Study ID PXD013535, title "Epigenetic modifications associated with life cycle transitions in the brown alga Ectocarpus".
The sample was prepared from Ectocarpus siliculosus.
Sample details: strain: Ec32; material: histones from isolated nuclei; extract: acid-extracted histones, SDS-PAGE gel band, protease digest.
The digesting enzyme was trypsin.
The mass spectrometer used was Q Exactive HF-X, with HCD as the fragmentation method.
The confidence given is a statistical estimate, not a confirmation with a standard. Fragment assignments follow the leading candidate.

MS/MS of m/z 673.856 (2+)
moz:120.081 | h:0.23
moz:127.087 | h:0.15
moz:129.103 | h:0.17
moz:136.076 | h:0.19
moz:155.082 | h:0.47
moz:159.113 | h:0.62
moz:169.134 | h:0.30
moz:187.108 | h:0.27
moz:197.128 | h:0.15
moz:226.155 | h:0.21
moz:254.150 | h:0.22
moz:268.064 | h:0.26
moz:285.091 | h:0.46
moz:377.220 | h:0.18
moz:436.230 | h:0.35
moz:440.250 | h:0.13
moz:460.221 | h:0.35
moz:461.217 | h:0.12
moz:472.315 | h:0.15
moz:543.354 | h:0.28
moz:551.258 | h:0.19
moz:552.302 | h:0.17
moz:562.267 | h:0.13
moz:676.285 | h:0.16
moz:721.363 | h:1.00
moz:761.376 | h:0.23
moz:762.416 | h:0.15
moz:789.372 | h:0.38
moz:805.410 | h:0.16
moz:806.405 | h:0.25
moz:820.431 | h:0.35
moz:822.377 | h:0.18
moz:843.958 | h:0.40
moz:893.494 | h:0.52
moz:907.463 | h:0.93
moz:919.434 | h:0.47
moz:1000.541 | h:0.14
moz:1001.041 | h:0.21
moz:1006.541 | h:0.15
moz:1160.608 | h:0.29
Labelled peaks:
- 120.081: imm F
- 159.113: a(2)
- 187.108: b(2)
- 254.150: internal-VGP
- 436.230: y(4)
- 440.250: b(5)
- 551.258: y(5)
- 552.302: y(11)^2+
- 721.363: y(7)
- 820.431: y(8)
- 907.463: y(9)
- 1006.541: y(10)
- 1160.608: y(12)
Best hit: SVGPVSVGIN(+0.98)GFGR 99%
Modified residues: deamidation on N10
Elemental formula: C59H95N17O19
Theoretical neutral mass: 1345.6990 Da
Share of listed intensity explained: 42%
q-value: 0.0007
From protein: glyceraldehyde-3-phosphate dehydrogenase (phosphorylating) (TPI/GAP, D7FP79)
Position in protein: 251-264
Taxon: Ectocarpus siliculosus
Stretches of unproven order: S1-V2, G8-I9, G11-R14